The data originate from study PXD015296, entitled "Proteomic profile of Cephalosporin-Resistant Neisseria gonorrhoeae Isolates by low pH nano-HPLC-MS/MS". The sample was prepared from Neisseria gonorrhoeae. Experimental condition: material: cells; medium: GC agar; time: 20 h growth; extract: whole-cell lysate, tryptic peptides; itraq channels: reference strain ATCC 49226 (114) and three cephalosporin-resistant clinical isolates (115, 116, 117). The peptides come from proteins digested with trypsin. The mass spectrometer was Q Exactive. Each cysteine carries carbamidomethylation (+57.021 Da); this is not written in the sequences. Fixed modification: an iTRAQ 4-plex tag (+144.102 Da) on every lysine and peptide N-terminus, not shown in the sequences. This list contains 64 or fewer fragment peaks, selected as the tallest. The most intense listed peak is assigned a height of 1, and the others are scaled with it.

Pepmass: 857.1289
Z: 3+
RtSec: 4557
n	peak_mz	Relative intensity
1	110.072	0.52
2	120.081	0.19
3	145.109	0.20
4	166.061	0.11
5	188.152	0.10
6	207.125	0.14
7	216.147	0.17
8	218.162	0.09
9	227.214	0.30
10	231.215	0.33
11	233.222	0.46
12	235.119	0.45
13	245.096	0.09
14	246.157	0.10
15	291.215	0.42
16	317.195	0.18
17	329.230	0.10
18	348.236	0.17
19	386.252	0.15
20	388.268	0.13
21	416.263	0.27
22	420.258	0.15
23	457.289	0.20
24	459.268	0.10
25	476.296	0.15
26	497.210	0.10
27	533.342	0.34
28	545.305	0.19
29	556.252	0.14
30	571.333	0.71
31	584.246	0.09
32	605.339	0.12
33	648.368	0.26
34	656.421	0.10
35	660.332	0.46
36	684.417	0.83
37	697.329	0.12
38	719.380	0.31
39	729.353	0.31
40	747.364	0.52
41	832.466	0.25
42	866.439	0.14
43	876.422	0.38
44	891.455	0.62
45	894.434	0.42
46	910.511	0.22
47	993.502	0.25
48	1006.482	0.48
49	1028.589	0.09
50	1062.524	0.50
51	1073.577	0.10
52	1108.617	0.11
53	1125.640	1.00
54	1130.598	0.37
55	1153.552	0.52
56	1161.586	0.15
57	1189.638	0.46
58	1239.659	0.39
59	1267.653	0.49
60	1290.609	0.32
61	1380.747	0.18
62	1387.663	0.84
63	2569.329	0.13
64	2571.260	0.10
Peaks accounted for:
m/z 110.072: imm. H
m/z 145.109: whole tag
m/z 188.152: a1
m/z 216.147: b1
m/z 291.215: y1
m/z 329.230: b2
m/z 348.236: y2
m/z 386.252: b3
m/z 457.289: b4
m/z 459.268: y3-NH3
m/z 476.296: y3
m/z 571.333: b5
m/z 584.246: PEYGH internal
m/z 605.339: y4
m/z 656.421: a6
m/z 684.417: b6
m/z 697.329: PEYGHL internal
m/z 719.380: y5
m/z 832.466: y6
m/z 910.511: b8
m/z 1028.589: y8-CH4SO
m/z 1073.577: b9
m/z 1125.640: y9-CH4SO
m/z 1130.598: b10
m/z 1189.638: y9
m/z 1239.659: a11
m/z 1267.653: b11
m/z 1380.747: b12
Top candidate: AIGANLPEYGHLPM(ox)ILNEQGK (prob. 0.99)
Modifications: oxidation on M14 | Calculated monoisotopic mass: 2568.3614 Da | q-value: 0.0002 | Protein match: Glutamate--tRNA ligase (gltX, Q5F5J8) | Location: 221-241 | Protein's organism: Neisseria gonorrhoeae | Measured neutral mass: 2568.365 Da | Order not fixed by the main ion series: P7-E8, P13-I15